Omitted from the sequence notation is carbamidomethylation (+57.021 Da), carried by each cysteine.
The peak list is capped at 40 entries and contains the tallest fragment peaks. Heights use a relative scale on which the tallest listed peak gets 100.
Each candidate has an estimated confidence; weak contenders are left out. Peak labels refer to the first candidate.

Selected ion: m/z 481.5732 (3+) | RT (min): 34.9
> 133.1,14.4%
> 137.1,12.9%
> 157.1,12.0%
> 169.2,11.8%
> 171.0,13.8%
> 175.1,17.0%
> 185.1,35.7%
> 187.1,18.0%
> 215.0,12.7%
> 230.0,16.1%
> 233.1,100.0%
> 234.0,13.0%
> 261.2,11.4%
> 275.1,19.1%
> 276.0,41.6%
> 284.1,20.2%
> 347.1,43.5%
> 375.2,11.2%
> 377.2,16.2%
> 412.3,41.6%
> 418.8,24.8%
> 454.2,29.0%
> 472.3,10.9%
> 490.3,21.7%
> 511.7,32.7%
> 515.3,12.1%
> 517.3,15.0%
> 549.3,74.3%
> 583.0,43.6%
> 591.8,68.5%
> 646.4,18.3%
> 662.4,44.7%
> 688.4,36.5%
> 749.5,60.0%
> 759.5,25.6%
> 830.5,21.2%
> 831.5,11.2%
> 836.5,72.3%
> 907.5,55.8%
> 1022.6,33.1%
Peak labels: y1 at 185.1, a2 at 233.1, b2 at 261.2, y4^2+ at 275.1, y2 at 284.1, y6^2+ at 375.2, y3 at 412.3, y7^2+ at 418.8, y8^2+ at 454.2, y9^2+ at 511.7, y4 at 549.3, y10^2+ at 591.8, y5 at 662.4, y6 at 749.5, y7 at 836.5, y8 at 907.5, y9 at 1022.6
ID: FICDASSLHQVR(+10.01)
P(correct): 0.99
PTMs: a heavy SILAC label on R12; Molecular formula: C55[13C]6H97N15[15N]4O19S; Calculated mass: 1441.7012 Da; Share of listed intensity explained: 62%; Protein match: Translational activator of cytochrome c oxidase 1 (TACO1, Q9BSH4); Protein positions: 232-243; Residues whose order the peaks leave open: F1-I2

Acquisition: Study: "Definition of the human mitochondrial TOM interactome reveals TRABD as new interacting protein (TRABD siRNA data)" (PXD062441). The origin of the sample is Homo sapiens. Conditions of this sample: strain: HEK293 Flp-In T-REx; material: whole cell lysate; medium: SILAC DMEM high glucose with 10% dialyzed FBS; time: 72 h after siRNA transfection; silac mix: TRABD siRNA versus non-targeting siRNA. Digest: trypsin. Instrument: Orbitrap Ascend (fragmentation by HCD). Fragment tolerance: 0.5 m/z.